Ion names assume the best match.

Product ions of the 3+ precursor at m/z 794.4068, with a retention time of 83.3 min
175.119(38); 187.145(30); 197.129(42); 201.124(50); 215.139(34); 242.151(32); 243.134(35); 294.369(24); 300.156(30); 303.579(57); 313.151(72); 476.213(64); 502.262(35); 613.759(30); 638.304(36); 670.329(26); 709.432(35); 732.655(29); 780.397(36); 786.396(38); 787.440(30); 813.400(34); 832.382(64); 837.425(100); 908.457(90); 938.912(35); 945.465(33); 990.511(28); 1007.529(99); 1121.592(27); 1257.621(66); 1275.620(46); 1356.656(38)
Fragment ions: int EI-CO = 215.139, int EI = 243.134, b3 = 313.151, b4 = 476.213, y6 = 780.397, b7 = 832.382, y7 = 837.425, y8 = 908.457, b8 = 945.465, y9-NH3 = 990.511, y9 = 1007.529, b11-H2O = 1257.621, b11 = 1275.620
Candidate sequences:
1. [+27.9949]-GVQYLNEIKDSVVAGFQWATK, 40%
Observed mass: 2380.199 Da

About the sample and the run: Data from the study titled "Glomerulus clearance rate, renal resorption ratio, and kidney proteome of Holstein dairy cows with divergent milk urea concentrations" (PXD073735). The specimen is from Bos taurus. Kidney cortex and medulla powder was lysed, separated by SDS-PAGE, and each lane cut into 10 slices for in-gel trypsin digestion. Peptides were run on EASY-nLC 1200 C18 nanoLC with a Q Exactive HF Orbitrap; slice data merged per animal. Sample details: strain: German Holstein; material: kidney cortex and medulla; medium: total mixed ration, 15% crude protein. The sample was digested using trypsin. Mass spectrometer: Q Exactive HF.